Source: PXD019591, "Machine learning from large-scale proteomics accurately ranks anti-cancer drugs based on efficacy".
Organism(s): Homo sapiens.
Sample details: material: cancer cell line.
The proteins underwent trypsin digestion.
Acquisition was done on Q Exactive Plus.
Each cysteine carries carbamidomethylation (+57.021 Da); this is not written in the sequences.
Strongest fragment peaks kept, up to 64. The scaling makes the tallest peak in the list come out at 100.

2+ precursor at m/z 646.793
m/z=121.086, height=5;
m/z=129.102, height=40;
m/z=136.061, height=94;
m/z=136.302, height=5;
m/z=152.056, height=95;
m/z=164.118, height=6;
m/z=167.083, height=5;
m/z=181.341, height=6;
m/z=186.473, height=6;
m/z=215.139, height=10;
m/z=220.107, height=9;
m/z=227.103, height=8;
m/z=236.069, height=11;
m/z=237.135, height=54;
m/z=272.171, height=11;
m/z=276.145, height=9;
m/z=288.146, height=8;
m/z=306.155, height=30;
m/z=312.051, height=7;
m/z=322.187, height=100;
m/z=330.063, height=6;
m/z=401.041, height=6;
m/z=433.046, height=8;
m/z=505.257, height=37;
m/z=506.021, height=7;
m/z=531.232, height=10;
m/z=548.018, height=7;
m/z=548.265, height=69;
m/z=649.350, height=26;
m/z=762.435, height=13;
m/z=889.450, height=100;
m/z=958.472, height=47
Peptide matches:
* VHS[+79.9663]PQQVDFR (confidence 90%)
PTMs: phosphorylation on S3; Explained intensity: 47%; Source protein: Myosin light chain kinase, smooth muscle (MYLK, Q15746); Order not fixed by the main ion series: V1-H2, P4-D8, F9-R10
Matched peaks: y2 322.187, y7 889.450, b2 237.135, y8-H3PO4 958.472, y9-H3PO4++ 548.265, b3-H3PO4 306.155